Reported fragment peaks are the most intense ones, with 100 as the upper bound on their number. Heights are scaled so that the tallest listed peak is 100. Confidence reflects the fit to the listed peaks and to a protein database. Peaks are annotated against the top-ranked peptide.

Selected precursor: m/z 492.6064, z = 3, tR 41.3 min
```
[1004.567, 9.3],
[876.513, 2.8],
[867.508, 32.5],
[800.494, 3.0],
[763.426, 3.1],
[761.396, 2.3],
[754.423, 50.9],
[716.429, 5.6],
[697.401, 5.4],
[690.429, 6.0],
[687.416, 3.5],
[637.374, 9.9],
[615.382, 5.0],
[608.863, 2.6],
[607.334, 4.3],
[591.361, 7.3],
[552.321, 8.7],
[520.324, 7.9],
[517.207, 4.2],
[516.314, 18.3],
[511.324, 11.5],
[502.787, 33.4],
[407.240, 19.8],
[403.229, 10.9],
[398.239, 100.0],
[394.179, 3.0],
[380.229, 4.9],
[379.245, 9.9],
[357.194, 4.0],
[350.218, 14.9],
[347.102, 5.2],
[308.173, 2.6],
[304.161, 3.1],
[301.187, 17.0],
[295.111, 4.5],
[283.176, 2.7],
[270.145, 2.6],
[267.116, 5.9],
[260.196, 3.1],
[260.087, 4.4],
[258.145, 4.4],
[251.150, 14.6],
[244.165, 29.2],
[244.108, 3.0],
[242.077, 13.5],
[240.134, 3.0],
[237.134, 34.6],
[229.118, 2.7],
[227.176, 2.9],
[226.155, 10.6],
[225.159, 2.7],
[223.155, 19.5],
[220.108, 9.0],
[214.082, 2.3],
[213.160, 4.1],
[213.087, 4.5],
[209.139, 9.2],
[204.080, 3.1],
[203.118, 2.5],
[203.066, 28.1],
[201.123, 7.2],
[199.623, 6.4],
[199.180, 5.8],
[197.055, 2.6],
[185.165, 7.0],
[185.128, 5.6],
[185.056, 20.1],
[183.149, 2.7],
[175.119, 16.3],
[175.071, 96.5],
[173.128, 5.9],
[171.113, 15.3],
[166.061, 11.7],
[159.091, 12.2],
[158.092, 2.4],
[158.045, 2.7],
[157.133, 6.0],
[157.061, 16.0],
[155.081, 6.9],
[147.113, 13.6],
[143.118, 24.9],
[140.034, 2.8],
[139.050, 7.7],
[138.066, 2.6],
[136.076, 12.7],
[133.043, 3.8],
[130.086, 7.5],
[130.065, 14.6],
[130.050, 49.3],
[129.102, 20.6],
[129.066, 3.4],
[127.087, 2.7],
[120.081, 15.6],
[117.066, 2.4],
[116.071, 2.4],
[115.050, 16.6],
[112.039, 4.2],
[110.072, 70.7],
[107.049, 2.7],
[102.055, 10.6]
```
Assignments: 398.239 -> y4; 175.071 -> a2; 110.072 -> Imm-H; 754.423 -> y7; 237.134 -> internal VH; 502.787 -> y9++; 867.508 -> y8; 244.165 -> y2; 203.066 -> b2; 143.118 -> internal GI-CO; 129.102 -> y1-H2O; 185.056 -> b2-H2O; 407.240 -> internal GIVH; 223.155 -> internal HI-CO; 301.187 -> y3; 171.113 -> internal GI; 350.218 -> internal IVH; 251.150 -> internal HI; 147.113 -> y1; 242.077 -> b3-H2O; 159.091 -> Imm-W; 511.324 -> y5; 226.155 -> y2-H2O; 637.374 -> y12++; 1004.567 -> y9; 209.139 -> internal VH-CO; 552.321 -> y10++; 130.086 -> y1-NH3; 185.165 -> internal IV-CO; 155.081 -> internal PG; 199.623 -> y4++; 697.401 -> y6; 380.229 -> y4-H2O; 260.087 -> b3; 258.145 -> internal SGI; 213.160 -> internal IV; 357.194 -> internal IGW; 244.108 -> internal GW; 240.134 -> internal SGI-H2O; 127.087 -> internal PG-CO; 283.176 -> y3-H2O; 608.863 -> y11++; 308.173 -> internal HIG; 761.396 -> b8-H2O
First choice: DSGIVHIGWLPGPK
Probability: 0.99
Other candidates: none close
Formula: C69H106N18O18; Calculated mass: 1474.7932 Da; Precursor error: +2.8 ppm; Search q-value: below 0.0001; From protein: Periplasmic solute binding receptor protein (torT, B6EI78); Protein positions: 155-168; Observed mass: 1474.797 Da; Residues the ladder does not order: D1-S2
Likely also present: C(+57.02)ADLGLETVIVER [z=3] - 175.119 -> y1; 304.161 -> y2; 347.102 -> b3; 403.229 -> y3; 516.314 -> y4; 517.207 -> b5; 615.382 -> y5; 716.429 -> y6

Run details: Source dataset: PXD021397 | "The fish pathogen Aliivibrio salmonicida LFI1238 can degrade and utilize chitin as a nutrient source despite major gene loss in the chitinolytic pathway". Sample organism: Aliivibrio salmonicida LFI1238. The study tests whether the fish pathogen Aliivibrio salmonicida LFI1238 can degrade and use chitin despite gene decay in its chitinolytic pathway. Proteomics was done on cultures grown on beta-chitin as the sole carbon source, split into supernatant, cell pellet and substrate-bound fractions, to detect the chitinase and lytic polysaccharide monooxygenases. Experimental condition: strain: LFI1238; medium: minimal medium with 1% beta-chitin as sole carbon source; time: mid-exponential phase. Cleaved with trypsin. Mass spectrometer Q Exactive, fragmentation HCD.